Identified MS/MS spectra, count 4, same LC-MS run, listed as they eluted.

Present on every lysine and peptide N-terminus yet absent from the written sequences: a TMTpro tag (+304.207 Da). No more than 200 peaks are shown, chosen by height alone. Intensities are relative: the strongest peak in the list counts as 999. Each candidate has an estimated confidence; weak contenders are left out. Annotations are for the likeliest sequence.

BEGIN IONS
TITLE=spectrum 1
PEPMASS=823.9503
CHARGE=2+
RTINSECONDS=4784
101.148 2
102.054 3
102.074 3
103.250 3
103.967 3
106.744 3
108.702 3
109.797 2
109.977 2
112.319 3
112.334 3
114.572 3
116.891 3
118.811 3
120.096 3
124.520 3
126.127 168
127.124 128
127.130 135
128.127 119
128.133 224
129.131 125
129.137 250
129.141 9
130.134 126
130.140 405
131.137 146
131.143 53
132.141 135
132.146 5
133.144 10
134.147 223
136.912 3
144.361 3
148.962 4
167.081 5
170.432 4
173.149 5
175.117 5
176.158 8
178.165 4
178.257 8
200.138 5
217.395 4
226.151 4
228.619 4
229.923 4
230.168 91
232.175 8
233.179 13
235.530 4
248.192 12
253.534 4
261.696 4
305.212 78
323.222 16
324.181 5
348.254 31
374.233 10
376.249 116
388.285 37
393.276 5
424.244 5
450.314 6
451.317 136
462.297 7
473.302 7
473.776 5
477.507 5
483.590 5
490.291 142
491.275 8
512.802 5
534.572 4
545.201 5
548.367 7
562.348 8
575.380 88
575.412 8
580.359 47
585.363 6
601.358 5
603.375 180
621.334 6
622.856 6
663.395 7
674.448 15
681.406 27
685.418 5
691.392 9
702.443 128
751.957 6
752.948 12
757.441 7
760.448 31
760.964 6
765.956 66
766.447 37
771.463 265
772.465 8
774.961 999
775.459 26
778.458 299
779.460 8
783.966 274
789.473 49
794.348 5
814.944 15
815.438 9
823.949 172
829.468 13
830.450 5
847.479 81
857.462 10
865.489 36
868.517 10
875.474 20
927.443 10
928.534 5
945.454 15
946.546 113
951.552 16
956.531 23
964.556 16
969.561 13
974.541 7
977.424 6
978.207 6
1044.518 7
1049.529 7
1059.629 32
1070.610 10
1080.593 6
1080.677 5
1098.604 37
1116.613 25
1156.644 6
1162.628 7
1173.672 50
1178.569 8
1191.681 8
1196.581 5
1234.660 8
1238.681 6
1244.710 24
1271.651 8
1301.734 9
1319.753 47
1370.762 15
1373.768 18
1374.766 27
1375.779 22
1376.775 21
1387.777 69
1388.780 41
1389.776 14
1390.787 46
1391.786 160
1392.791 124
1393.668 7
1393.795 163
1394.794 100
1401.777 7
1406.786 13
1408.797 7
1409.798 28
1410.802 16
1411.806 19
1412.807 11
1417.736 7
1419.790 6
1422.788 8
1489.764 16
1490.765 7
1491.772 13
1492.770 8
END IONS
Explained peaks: 451.317 = y1 +K; 580.359 = y2 +E; 681.406 = y3 +T; 778.458 = y4 +P; 945.454 = y5 +S(+79.97); 1044.518 = y6 +V; 1271.651 = y8 +NI; 376.249 = b1 +A; 490.291 = b2 +N; 603.375 = b3 +I; 702.443 = b4 +V; 1196.581 = b8; 562.348 = y2-H2O; 663.395 = y3-H2O; 760.448 = y4-H2O; 847.479 = y5-H3PO4; 927.443 = y5-H2O; 424.244 = y5-H3PO4++; 946.546 = y6-H3PO4; 473.776 = y6-H3PO4++; 1059.629 = y7-H3PO4; 1173.672 = y8-H3PO4; 585.363 = b3-H2O; 685.418 = b4-NH3; 771.463 = b5-H3PO4; 868.517 = b6-H3PO4; 969.561 = b7-H3PO4; 1049.529 = b7-H2O; 1098.604 = b8-H3PO4; 1178.569 = b8-H2O; 348.254 = a1; 462.297 = a2; 575.380 = a3; 674.448 = a4; 774.961 = prec-H3PO4++; 814.944 = prec-H2O++; 823.949 = prec++; 102.054 = imm(E); 305.212 = whole tag; 126.127 = tag reporter; 127.124 = tag reporter; 127.130 = tag reporter; 128.127 = tag reporter; 128.133 = tag reporter; 129.131 = tag reporter; 129.137 = tag reporter; 129.141 = tag reporter; 130.134 = tag reporter; 130.140 = tag reporter; 131.137 = tag reporter; 131.143 = tag reporter; 132.141 = tag reporter; 132.146 = tag reporter; 133.144 = tag reporter; 134.147 = tag reporter; 772.465 = b5-H3PO4 isotope; 775.459 = prec-H3PO4++ isotope; 779.460 = y4 isotope
Call: ANIVS(+79.97)PTEK
Confidence in the match: 98%

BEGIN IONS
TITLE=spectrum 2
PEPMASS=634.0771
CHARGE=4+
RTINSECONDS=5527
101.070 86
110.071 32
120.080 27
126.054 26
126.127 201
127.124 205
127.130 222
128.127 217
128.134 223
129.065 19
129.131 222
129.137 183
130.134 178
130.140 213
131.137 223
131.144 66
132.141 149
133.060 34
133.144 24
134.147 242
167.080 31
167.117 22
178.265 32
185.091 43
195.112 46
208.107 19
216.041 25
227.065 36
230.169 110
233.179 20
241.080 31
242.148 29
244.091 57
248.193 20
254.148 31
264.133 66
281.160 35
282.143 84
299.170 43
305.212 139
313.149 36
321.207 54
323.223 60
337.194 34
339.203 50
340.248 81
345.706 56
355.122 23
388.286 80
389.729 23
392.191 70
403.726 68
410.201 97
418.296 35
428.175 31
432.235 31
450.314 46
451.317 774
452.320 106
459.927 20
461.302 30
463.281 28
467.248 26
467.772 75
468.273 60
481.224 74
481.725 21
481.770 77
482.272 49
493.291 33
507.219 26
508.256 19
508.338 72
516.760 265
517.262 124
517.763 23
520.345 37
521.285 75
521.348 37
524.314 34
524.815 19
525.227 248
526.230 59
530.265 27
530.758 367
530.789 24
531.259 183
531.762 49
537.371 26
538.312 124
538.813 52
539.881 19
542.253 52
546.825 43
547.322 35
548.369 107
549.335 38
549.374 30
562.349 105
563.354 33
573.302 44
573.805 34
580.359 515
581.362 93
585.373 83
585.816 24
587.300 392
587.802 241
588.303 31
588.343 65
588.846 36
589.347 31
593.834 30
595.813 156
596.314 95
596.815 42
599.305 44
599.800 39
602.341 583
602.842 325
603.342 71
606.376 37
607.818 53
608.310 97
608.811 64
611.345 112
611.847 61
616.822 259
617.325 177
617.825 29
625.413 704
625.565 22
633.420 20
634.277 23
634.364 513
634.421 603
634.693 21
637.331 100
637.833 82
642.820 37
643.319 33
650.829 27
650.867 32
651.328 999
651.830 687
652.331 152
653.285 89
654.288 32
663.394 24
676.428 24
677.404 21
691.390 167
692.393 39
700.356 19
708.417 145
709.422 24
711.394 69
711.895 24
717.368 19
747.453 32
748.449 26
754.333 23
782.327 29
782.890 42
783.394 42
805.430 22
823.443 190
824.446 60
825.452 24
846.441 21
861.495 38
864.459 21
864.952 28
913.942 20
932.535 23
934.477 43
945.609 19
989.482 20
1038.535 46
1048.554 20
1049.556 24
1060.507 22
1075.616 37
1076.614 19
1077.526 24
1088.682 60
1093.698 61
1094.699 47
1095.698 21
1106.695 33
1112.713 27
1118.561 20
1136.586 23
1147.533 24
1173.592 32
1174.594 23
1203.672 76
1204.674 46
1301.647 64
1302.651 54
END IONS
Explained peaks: 451.317 = y1 +K; 580.359 = y2 +E; 708.417 = y3 +Q; 823.443 = y4 +D; 1038.535 = y6 +SQ; 616.822 = y8++ +PP; 481.224 = b5++; 1060.507 = b6 +V; 530.758 = b6++; 1173.592 = b7 +L; 587.300 = b7++; 1301.647 = b8 +Q; 651.328 = b8++; 562.349 = y2-H2O; 691.390 = y3-NH3; 345.706 = y3-H2O++; 805.430 = y4-H2O; 934.477 = y5-NH3; 467.248 = y5-H2O++; 1118.561 = y7-NH3; 607.818 = y8-H2O++; 608.310 = y8-NH3++; 677.404 = b3-H3PO4; 339.203 = b3-H3PO4++; 403.726 = b4-H3PO4++; 432.235 = b5-H3PO4++; 481.770 = b6-H3PO4++; 1075.616 = b7-H3PO4; 538.312 = b7-H3PO4++; 1203.672 = b8-H3PO4; 602.341 = b8-H3PO4++; 642.820 = b8-NH3++; 650.867 = b9-H3PO4++; 782.890 = b11-H2O++; 864.459 = b13-H3PO4++; 167.080 = int PS-H2O; 167.117 = int PP-CO; 185.091 = int PS; 195.112 = int PP; 242.148 = int LQ; 244.091 = int QD; 264.133 = int PPS-H2O; 282.143 = int PPS; 313.149 = int PSQ; 410.201 = int QPPS; 428.175 = int PSQD; 525.227 = int PPSQD; 653.285 = int PPSQDQ; 101.070 = imm(Q); 120.080 = imm(F); 305.212 = whole tag; 126.127 = tag reporter; 127.124 = tag reporter; 127.130 = tag reporter; 128.127 = tag reporter; 128.134 = tag reporter; 129.131 = tag reporter; 129.137 = tag reporter; 130.134 = tag reporter; 130.140 = tag reporter; 131.137 = tag reporter; 131.144 = tag reporter; 132.141 = tag reporter; 133.144 = tag reporter; 134.147 = tag reporter; 452.320 = y1 isotope; 481.725 = b5++ isotope; 482.272 = b6-H3PO4++ isotope; 526.230 = int PPSQD isotope; 531.259 = b6++ isotope; 531.762 = b6++ 2nd isotope; 538.813 = b7-H3PO4++ isotope; 563.354 = y2-H2O isotope; 581.362 = y2 isotope; 587.802 = b7++ isotope; 588.303 = b7++ 2nd isotope; 602.842 = b8-H3PO4++ isotope; 603.342 = b8-H3PO4++ 2nd isotope; 608.811 = y8-NH3++ isotope; 617.325 = y8++ isotope; 617.825 = y8++ 2nd isotope; 643.319 = b8-NH3++ isotope; 651.830 = b8++ isotope; 652.331 = b8++ 2nd isotope; 654.288 = int PPSQDQ isotope; 692.393 = y3-NH3 isotope; 709.422 = y3 isotope; 783.394 = b11-H2O++ isotope; 824.446 = y4 isotope; 825.452 = y4 2nd isotope; 864.952 = b13-H3PO4++ isotope; 1076.614 = b7-H3PO4 isotope; 1174.594 = b7 isotope; 1204.674 = b8-H3PO4 isotope; 1302.651 = b8 isotope
Call: RFS(+79.97)EGVLQPPSQDQEK
Confidence in the match: 98%

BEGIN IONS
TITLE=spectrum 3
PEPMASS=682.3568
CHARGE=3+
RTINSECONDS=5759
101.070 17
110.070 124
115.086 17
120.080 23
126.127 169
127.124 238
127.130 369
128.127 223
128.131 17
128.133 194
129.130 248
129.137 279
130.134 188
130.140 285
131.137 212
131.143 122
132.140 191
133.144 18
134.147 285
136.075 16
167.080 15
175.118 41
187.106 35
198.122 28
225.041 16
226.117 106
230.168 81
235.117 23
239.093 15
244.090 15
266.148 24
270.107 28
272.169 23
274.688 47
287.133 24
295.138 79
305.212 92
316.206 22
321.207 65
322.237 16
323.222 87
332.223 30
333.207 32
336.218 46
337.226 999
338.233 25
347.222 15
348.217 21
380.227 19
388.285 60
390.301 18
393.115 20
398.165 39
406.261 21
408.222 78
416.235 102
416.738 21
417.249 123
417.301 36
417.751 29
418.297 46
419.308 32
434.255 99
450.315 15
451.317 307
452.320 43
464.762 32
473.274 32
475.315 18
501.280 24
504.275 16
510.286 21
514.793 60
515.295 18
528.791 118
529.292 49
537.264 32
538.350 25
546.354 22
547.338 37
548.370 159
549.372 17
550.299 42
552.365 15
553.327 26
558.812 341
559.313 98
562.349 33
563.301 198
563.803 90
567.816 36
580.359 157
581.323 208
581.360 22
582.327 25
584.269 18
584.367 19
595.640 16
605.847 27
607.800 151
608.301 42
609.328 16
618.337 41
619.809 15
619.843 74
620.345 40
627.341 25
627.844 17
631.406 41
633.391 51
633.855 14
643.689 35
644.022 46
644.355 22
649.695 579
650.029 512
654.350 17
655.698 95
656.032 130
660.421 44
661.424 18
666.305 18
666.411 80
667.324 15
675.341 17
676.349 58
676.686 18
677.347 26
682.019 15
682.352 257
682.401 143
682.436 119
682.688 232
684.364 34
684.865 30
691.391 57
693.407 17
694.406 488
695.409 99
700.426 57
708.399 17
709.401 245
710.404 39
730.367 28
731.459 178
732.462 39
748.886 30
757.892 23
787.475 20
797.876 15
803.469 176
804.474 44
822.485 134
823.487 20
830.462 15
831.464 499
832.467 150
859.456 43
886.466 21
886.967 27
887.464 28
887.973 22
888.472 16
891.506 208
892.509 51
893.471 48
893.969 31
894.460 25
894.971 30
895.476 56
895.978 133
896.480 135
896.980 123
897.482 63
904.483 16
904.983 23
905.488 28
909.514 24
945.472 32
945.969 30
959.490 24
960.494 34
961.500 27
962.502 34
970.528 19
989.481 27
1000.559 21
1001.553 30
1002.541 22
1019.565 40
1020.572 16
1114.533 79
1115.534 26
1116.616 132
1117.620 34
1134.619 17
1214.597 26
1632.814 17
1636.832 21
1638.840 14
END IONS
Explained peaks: 451.317 = y1 +K; 580.359 = y2 +E; 709.401 = y3 +E; 822.485 = y4 +I; 989.481 = y5 +S(+79.97); 1214.597 = y7 +PQ; 607.800 = y7++; 434.255 = b1 +E; 581.323 = b2 +F; 694.406 = b3 +I; 831.464 = b4 +H; 416.235 = b4++; 464.762 = b5++ +P; 528.791 = b6++ +Q; 797.876 = b10++; 562.349 = y2-H2O; 691.391 = y3-H2O; 804.474 = y4-H2O; 891.506 = y5-H3PO4; 1019.565 = y6-H3PO4; 510.286 = y6-H3PO4++; 1116.616 = y7-H3PO4; 558.812 = y7-H3PO4++; 627.341 = y8-H3PO4++; 667.324 = y8-H2O++; 563.301 = b7-H3PO4++; 619.843 = b8-H3PO4++; 684.364 = b9-H3PO4++; 748.886 = b10-H3PO4++; 406.261 = a1; 553.327 = a2; 666.411 = a3; 803.469 = a4; 649.695 = prec-H3PO4+++; 676.349 = prec-H2O+++; 682.352 = prec+++; 198.122 = int PQ-CO; 226.117 = int PQ; 235.117 = int HP; 393.115 = int PQS(+79.97); 101.070 = imm(Q); 110.070 = imm(H); 120.080 = imm(F); 305.212 = whole tag; 126.127 = tag reporter; 127.124 = tag reporter; 127.130 = tag reporter; 128.127 = tag reporter; 128.131 = tag reporter; 128.133 = tag reporter; 129.130 = tag reporter; 129.137 = tag reporter; 130.134 = tag reporter; 130.140 = tag reporter; 131.137 = tag reporter; 131.143 = tag reporter; 132.140 = tag reporter; 133.144 = tag reporter; 134.147 = tag reporter; 416.738 = b4++ isotope; 452.320 = y1 isotope; 529.292 = b6++ isotope; 559.313 = y7-H3PO4++ isotope; 563.803 = b7-H3PO4++ isotope; 581.360 = y2 isotope; 582.327 = b2 isotope; 608.301 = y7++ isotope; 620.345 = b8-H3PO4++ isotope; 627.844 = y8-H3PO4++ isotope; 650.029 = prec-H3PO4+++ isotope; 676.686 = prec-H2O+++ isotope; 682.688 = prec+++ isotope; 684.865 = b9-H3PO4++ isotope; 695.409 = b3 isotope; 710.404 = y3 isotope; 823.487 = y4 isotope; 832.467 = b4 isotope; 892.509 = y5-H3PO4 isotope; 1020.572 = y6-H3PO4 isotope; 1117.620 = y7-H3PO4 isotope
Call: EFIHPQS(+79.97)IEEK
Confidence in the match: 99%

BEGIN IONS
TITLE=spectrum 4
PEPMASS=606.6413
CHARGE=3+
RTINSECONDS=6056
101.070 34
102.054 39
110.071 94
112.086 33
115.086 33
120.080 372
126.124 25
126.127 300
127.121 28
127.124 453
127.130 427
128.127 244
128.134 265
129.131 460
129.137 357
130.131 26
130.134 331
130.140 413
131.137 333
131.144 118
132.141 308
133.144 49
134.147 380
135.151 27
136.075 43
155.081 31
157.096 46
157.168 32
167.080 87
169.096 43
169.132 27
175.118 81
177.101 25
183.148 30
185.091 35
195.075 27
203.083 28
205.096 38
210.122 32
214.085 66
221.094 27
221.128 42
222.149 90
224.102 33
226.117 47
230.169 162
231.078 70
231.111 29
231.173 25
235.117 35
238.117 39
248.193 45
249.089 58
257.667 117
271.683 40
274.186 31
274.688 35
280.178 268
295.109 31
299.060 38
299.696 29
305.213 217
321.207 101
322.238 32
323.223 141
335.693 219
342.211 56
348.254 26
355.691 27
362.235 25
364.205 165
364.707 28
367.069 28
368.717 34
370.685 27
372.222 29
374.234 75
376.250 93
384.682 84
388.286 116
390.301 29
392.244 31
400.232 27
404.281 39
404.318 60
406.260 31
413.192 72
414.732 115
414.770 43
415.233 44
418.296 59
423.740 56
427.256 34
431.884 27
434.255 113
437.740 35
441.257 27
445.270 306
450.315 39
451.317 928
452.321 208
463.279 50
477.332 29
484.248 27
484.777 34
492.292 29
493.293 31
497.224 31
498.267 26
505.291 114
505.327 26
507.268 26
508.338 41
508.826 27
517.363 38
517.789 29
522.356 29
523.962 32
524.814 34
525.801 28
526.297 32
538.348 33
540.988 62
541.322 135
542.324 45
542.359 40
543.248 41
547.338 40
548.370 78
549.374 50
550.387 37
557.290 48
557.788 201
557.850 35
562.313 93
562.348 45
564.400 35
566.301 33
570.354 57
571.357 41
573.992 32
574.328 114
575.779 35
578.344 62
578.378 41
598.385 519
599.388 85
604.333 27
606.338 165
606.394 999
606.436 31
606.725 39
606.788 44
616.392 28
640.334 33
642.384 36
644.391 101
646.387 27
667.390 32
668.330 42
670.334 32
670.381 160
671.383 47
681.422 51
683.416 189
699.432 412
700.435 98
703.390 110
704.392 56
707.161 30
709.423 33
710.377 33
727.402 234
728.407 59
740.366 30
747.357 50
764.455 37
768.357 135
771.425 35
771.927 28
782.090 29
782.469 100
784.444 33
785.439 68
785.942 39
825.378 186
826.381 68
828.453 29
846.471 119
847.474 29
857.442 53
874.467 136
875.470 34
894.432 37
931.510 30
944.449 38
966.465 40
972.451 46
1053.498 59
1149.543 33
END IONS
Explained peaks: 451.317 = y1 +K; 598.385 = y2 +F; 299.696 = y2++; 699.432 = y3 +T; 846.471 = y4 +M(+15.99); 423.740 = y4++; 376.250 = b1 +A; 543.248 = b2 +S(+79.97); 768.357 = b4 +PQ; 825.378 = b5 +G; 972.451 = b6 +F; 681.422 = y3-H2O; 782.469 = y4-CH4SO; 828.453 = y4-H2O; 414.732 = y4-H2O++; 445.270 = b2-H3PO4; 670.381 = b4-H3PO4; 727.402 = b5-H3PO4; 874.467 = b6-H3PO4; 348.254 = a1; 740.366 = a4; 944.449 = a6; 101.070 = imm(Q); 120.080 = imm(F); 305.213 = whole tag; 126.124 = tag reporter; 126.127 = tag reporter; 127.121 = tag reporter; 127.124 = tag reporter; 127.130 = tag reporter; 128.127 = tag reporter; 128.134 = tag reporter; 129.131 = tag reporter; 129.137 = tag reporter; 130.131 = tag reporter; 130.134 = tag reporter; 130.140 = tag reporter; 131.137 = tag reporter; 131.144 = tag reporter; 132.141 = tag reporter; 133.144 = tag reporter; 134.147 = tag reporter; 135.151 = tag reporter; 415.233 = y4-H2O++ isotope; 452.321 = y1 isotope; 599.388 = y2 isotope; 671.383 = b4-H3PO4 isotope; 700.435 = y3 isotope; 728.407 = b5-H3PO4 isotope; 826.381 = b5 isotope; 847.474 = y4 isotope; 875.470 = b6-H3PO4 isotope
Call: AS(+79.97)PQGFM(+15.99)TFK
Confidence in the match: 98%

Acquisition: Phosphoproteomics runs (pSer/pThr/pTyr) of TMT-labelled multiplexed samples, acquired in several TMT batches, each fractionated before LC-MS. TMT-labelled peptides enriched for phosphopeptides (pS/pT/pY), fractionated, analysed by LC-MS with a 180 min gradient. Sample details: fraction: 7. The proteins underwent trypsin digestion. Peptides were fragmented with HCD.